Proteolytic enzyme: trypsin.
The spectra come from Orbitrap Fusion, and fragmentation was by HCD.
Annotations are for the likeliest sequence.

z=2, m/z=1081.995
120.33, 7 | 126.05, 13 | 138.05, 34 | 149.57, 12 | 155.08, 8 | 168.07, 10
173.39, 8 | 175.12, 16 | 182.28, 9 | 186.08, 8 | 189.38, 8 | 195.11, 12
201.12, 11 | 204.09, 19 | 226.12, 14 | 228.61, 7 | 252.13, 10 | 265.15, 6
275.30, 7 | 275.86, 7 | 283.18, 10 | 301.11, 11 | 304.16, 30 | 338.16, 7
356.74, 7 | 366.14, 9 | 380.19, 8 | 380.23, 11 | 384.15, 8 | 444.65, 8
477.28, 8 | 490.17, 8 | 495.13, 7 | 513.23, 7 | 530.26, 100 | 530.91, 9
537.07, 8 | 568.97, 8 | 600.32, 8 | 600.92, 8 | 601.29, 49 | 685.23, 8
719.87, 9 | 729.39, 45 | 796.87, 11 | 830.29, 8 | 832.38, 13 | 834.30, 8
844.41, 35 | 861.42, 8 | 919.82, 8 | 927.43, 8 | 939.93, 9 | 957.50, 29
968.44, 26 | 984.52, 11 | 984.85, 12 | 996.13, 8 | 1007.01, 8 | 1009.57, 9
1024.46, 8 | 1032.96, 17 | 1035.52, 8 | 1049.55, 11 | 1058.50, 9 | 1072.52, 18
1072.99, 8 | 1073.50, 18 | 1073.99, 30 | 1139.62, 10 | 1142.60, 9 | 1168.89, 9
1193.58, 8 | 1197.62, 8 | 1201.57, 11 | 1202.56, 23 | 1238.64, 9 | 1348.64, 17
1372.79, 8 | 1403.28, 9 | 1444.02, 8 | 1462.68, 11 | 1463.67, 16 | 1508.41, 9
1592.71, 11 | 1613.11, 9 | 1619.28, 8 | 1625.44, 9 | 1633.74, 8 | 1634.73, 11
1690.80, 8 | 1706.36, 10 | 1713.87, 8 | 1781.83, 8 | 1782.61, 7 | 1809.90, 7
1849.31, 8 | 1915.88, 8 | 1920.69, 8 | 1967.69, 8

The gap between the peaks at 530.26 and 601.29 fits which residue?
The difference is 71.03, which corresponds to alanine (A), residue mass 71.04.

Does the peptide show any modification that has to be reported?
No, there is none to report.

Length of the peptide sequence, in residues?
It has 19 residues.

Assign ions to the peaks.
y1 +R: 175.12
y2 +E: 304.16
y4 +PE: 530.26
y5 +A: 601.29
y6 +K: 729.39
y7 +D: 844.41
y8 +I: 957.50
y9 +D: 1072.52
y10 +E: 1201.57
y11 +F: 1348.64
y12 +N: 1462.68
b15: 1633.74
y4-NH3: 513.23
a2: 201.12
prec-H2O++: 1072.99
internal EGN: 301.11
prec-H2O++ isotope: 1073.50
y12 isotope: 1463.67

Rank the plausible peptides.
1. VEGNTAENFEDIDKAPEER [very high, 99%]

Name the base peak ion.
Peak m/z 530.26 -> y4: the last 4 residues (PEER), charge 1+.

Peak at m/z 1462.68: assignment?
m/z 1462.68, ion y12, the last 12 residues (NFEDIDKAPEER), charge 1+.

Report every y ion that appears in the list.
y1, y2, y4, y5, y6, y7, y8, y9, y10, y11 and y12.